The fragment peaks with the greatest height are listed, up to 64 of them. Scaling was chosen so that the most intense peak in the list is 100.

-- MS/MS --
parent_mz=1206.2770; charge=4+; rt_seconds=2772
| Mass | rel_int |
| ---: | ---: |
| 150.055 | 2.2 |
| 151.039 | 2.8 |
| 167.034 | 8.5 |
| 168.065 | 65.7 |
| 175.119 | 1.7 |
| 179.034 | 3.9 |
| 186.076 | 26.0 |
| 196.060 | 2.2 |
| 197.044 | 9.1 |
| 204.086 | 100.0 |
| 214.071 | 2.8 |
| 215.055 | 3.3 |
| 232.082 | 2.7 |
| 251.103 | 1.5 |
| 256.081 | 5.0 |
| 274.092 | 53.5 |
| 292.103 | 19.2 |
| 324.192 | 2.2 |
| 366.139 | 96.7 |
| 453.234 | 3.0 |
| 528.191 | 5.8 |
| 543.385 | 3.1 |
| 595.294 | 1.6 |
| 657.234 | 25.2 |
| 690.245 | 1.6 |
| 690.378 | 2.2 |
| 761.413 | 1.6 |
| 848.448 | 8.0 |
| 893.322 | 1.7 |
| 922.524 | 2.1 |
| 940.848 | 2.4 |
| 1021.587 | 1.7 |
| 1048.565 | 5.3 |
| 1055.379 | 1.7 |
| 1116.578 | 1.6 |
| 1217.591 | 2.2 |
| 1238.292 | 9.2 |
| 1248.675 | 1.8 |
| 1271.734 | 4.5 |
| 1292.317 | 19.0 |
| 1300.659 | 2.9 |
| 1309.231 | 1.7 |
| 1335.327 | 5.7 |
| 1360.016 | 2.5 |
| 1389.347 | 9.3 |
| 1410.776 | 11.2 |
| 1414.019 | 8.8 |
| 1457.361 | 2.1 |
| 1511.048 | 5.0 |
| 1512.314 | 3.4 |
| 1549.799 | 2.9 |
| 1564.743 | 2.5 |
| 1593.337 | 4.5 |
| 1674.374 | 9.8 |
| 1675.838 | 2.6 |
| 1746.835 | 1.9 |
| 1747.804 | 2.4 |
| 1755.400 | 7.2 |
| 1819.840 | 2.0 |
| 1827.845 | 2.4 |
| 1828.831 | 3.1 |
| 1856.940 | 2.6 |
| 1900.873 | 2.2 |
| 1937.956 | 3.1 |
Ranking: none found

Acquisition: Sample details: material: plasma. Protein cleavage by trypsin. Fragmented by HCD.